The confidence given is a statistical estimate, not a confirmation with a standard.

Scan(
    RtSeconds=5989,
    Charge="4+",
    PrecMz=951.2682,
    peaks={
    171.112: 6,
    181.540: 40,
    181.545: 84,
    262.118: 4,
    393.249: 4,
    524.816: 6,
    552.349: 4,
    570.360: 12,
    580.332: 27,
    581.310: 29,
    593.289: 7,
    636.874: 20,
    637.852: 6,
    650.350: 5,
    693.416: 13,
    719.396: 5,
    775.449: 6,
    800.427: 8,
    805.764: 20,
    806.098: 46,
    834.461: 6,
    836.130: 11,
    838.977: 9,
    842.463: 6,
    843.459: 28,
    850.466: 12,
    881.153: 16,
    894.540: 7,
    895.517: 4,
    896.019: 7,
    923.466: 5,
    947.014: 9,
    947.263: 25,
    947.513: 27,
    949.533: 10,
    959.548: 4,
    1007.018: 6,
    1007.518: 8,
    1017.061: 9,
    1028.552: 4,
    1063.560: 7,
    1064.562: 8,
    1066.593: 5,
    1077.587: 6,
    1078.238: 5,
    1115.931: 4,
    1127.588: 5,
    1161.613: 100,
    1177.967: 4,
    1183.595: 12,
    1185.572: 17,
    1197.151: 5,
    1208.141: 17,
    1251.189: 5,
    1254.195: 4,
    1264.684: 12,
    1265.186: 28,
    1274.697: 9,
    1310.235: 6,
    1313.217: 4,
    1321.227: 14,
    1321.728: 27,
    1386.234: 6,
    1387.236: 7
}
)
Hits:
#1 VATGKLPINHQIIYQLQDVFNLLPDVSLQEFVK with a sodium ion in place of a proton (+21.982 Da); the site is not settled - 0.90
Protein match: 26S proteasome non-ATPase regulatory subunit 7 (PSMD7, P51665)
Protein's organism: Homo sapiens
Assignments:
* 1161.613 = y10
* 806.098 = b21+++ 13C
* 581.310 = y10++
* 843.459 = b22+++
* 1265.186 = b22++ 13C
* 947.513 = parent-NH3++++ 13C2
* 1321.728 = b23++ 13C
* 580.332 = b11++
* 947.263 = parent-NH3++++ 13C
* 805.764 = b21+++
* 636.874 = b12++
* 1208.141 = b21++
* 881.153 = b23+++
* 1321.227 = b23++
* 693.416 = b13++
* 570.360 = b6
* 1264.684 = b22++
* 850.466 = y7
* 949.533 = y8
* 947.014 = parent-NH3++++
* 1274.697 = y11
* 838.977 = b15++
* 1064.562 = y9
* 1007.518 = y17++ 13C
* 894.540 = b9
* 896.019 = b16++ 13C
* 1063.560 = y18++
* 1386.234 = y23++
* 1077.587 = b19++
* 171.112 = b2
* 637.852 = y11++
* 1007.018 = y17++
* 650.350 = y5
* 1078.238 = y27+++
* 1127.588 = y19++
* 552.349 = b6-H2O
* 959.548 = b17++
* 1115.931 = y28+++
* 262.118 = internal FN
* 393.249 = y3
* 895.517 = b16++

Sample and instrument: The analysed material came from Homo sapiens. Sample conditions: strain: HCT116; material: cells; genotype: RPN11 biotin-TEV tagged knock-in; treatment: in situ SDA UV crosslinking. The digestion used trypsin. For these measurements the instrument was Orbitrap Eclipse.